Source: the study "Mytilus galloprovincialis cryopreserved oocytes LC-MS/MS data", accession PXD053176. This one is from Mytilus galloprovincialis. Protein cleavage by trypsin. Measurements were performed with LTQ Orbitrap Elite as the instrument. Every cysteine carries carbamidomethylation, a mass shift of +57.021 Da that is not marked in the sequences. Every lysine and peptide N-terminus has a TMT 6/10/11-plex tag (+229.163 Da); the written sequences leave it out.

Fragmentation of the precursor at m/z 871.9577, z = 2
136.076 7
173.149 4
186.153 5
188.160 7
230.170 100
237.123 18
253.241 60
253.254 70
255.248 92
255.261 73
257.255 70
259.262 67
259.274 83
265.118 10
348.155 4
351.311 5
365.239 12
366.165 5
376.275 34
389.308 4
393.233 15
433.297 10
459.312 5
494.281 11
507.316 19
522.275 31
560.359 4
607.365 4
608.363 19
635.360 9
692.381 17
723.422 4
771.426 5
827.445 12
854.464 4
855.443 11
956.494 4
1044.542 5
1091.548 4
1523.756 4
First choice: YELGYTYTM[Oxidation]K - confident
Theoretical neutral mass: 1741.9003 Da
Precursor mass error: +0.3 ppm
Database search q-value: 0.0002
Taxon: Mytilus galloprovincialis
Order not shown by the fragments: Y7-M9
Explained peaks: 136.076 is immonium Y, 230.170 is cleaved tag, 365.239 is a1, 376.275 is y1, 393.233 is b1, 459.312 is y2-CH4SO, 494.281 is a2, 522.275 is b2, 560.359 is y3-CH4SO, 607.365 is a3, 635.360 is b3, 692.381 is b4, 723.422 is y4-CH4SO, 827.445 is a5, 855.443 is b5, 956.494 is b6